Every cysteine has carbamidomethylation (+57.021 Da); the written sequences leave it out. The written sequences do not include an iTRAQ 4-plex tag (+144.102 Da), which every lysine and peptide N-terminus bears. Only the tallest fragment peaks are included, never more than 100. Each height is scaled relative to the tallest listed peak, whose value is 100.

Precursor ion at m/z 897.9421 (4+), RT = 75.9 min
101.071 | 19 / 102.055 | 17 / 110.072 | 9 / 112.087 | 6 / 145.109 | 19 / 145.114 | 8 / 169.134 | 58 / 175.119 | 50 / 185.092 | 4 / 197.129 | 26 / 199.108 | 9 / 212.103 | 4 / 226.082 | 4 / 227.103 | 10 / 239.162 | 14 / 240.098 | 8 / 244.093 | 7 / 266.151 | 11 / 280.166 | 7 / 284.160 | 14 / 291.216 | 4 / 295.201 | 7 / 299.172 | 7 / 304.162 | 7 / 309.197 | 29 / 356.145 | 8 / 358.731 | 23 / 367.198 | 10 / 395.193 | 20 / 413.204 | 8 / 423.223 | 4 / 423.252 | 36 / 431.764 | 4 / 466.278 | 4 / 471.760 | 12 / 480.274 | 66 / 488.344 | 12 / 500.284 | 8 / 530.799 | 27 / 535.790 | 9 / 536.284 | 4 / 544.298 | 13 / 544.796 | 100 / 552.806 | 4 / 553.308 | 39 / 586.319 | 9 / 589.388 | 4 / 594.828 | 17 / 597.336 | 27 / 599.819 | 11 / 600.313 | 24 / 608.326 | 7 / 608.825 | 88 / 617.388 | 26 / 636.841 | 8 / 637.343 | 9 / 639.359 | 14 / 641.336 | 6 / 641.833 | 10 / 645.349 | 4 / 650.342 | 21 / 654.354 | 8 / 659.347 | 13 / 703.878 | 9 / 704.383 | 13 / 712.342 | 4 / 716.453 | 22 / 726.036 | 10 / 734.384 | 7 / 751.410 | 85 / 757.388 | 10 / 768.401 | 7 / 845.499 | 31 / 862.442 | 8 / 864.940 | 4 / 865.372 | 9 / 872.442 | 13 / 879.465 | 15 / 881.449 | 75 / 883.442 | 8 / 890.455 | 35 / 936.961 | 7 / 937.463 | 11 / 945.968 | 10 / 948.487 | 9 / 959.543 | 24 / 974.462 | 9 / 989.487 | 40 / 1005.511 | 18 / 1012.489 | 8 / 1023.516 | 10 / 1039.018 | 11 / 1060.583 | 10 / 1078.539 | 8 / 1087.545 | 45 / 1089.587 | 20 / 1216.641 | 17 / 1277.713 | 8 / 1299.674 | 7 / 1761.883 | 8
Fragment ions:
m/z 175.119: y1 +R
m/z 304.162: y2 +E
m/z 500.284: y4 +PV
m/z 597.336: y5 +P
m/z 299.172: y5^2
m/z 654.354: y6 +G
m/z 751.410: y7 +P
m/z 879.465: y8 +Q
m/z 488.344: b2 +AK
m/z 617.388: b3 +E
m/z 309.197: b3^2
m/z 716.453: b4 +V
m/z 358.731: b4^2
m/z 845.499: b5 +E
m/z 423.252: b5^2
m/z 959.543: b6 +N
m/z 480.274: b6^2
m/z 544.796: b7^2 +E
m/z 1216.641: b8 +Q
m/z 608.825: b8^2
m/z 659.347: b9^2 +T
m/z 734.384: y7-17
m/z 862.442: y8-17
m/z 948.487: y9-98
m/z 1005.511: y10-98
m/z 1277.713: y11-98
m/z 639.359: y11-98^2
m/z 703.878: y12-98^2
m/z 768.401: y13-98^2
m/z 1761.883: y15-98
m/z 881.449: y15-98^2
m/z 945.968: y16-98^2
m/z 989.487: y17-98^2
m/z 1039.018: y18-98^2
m/z 1087.545: y19-98^2
m/z 471.760: b6-17^2
m/z 535.790: b7-18^2
m/z 536.284: b7-17^2
m/z 599.819: b8-18^2
m/z 600.313: b8-17^2
m/z 1299.674: b9-18
m/z 650.342: b9-18^2
m/z 589.388: a3
m/z 169.134: internal-PV-28
m/z 197.129: internal-PV
m/z 199.108: internal-TP
m/z 226.082: internal-EN-18
m/z 227.103: internal-EP
m/z 244.093: internal-EN
m/z 266.151: internal-PVS-18
m/z 284.160: internal-PVS
m/z 356.145: internal-EPE
m/z 413.204: internal-PVSE
m/z 423.223: internal-PPVE
m/z 757.388: internal-PEEEK
m/z 101.071: immonium Q
m/z 102.055: immonium E
m/z 112.087: immonium R-17
m/z 145.109: tag ion
m/z 704.383: y12-98^2 13C
Best match: AKEVENEQTPVSEPEEEKGS[Phospho]QPGPPVER
Certainty: 99%
Molecular formula: C141[13C]9H243N39[15N]3O57P | Monoisotopic mass: 3587.7358 Da | Precursor mass error: +1.0 ppm | Intensity explained: 75% | Bonds covered: 15 of 27 | Source protein: Band 4.1-like protein 2 (Epb41l2, O70318) | Residues: 27-54 | Protein's organism: Mus musculus | Precursor neutral mass: 3587.739 Da | Order not shown by the fragments: A1-K2, P10-S20, P25-V26

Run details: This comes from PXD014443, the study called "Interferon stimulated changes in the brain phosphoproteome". Sample organism: Mus musculus. Conditions of this sample: material: primary astrocytes; extract: singly phosphorylated peptides; fraction: 2. Digestion protease: trypsin. Spectra were acquired on Q Exactive.